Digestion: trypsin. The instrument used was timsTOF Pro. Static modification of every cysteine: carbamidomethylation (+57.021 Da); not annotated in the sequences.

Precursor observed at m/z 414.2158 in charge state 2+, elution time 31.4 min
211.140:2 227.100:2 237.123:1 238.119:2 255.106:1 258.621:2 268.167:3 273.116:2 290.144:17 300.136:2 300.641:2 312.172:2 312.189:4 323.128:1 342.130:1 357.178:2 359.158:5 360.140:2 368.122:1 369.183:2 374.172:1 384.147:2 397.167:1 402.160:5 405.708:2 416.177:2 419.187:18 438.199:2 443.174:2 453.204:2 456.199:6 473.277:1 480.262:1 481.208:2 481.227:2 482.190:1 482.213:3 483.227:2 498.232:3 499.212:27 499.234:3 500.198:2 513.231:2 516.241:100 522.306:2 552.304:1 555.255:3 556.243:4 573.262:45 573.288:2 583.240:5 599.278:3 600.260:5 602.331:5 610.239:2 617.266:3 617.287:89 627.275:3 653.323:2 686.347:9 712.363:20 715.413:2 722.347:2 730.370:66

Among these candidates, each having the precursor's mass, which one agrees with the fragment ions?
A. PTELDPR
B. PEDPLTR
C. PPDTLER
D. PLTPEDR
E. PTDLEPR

D; PLTPEDR.

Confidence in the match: almost certain
Fragment matches: 290.14 (y2); 419.19 (y3); 516.24 (y4); 258.62 (y4^2); 617.29 (y5); 730.37 (y6); 211.14 (b2); 312.19 (b3); 653.32 (b6); 273.12 (y2-NH3); 402.16 (y3-NH3); 498.23 (y4-H2O); 499.21 (y4-NH3); 599.28 (y5-H2O); 600.26 (y5-NH3); 712.36 (y6-H2O); 357.18 (y6-NH3^2); 405.71 (parent-NH3^2); 227.10 (PE internal); 342.13 (PED internal); 443.17 (TPED internal)